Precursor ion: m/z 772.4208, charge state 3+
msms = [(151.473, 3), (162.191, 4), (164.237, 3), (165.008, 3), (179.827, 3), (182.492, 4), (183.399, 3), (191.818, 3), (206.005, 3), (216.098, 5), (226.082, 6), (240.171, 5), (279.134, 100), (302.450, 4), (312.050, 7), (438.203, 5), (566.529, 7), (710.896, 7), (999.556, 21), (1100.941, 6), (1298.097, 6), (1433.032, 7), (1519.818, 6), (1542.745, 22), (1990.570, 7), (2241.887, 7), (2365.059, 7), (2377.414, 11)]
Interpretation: NTALNGAVPGPPNLPGQTTIQVR
Match confidence: 60%
Precursor neutral mass: 2314.241 Da
Annotation: b2+ = 216.098; y13++ = 710.896; y9+ = 999.556

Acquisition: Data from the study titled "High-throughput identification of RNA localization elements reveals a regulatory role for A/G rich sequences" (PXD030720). The sample under study is from Mus musculus. Desthiobiotinylated in vitro transcribed RNA probes on streptavidin beads incubated with differentiated CAD or N2a cell lysate; eluates TCA-precipitated, microwave-assisted trypsin digestion; nanoAcquity UPLC with Q Exactive, HCD; MaxQuant label-free. Recorded for this sample: material: RNA pull-down eluate from differentiated neuronal cell lysate; extract: desthiobiotinylated RNA affinity purification. Enzyme used for proteolysis: trypsin. Instrument = Q Exactive HF. Processing: isotope clusters collapsed and converted to charge 1; other peaks left as measured.